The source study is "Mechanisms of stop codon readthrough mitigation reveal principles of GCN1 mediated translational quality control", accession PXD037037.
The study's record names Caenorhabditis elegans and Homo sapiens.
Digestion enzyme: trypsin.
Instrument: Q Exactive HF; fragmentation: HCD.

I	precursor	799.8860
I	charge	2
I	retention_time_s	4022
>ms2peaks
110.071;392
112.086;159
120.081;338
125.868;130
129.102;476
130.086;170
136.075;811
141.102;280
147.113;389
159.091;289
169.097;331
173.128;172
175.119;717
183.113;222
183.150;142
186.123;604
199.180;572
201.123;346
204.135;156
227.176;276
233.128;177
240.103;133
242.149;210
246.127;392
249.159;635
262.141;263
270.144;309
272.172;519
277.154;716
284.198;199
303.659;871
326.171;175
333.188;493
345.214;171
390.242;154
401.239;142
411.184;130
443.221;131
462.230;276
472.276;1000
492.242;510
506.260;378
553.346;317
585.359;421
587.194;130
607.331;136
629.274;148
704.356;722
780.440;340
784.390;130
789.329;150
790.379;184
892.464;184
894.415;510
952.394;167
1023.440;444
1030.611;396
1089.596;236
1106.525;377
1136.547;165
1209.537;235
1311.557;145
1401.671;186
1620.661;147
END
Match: YLLWAYTSSHDDK - 0.90
PTMs: none
Molecular formula: C74H103N17O23
Monoisotopic mass: 1597.7413 Da
Matched intensity: 25%
Cleavages seen: 7 of 12
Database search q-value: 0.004
Measured neutral mass: 1597.757 Da
Residues the ladder does not order: Y1-L2, T7-D11
Identified fragments: 110.071 (imm. H); 129.102 (y1-18); 130.086 (y1-17); 136.075 (imm. Y); 147.113 (y1); 159.091 (imm. W); 249.159 (a2); 262.141 (y2); 277.154 (b2); 390.242 (b3); 789.329 (y7); 952.394 (y8); 1023.440 (y9); 1209.537 (y10)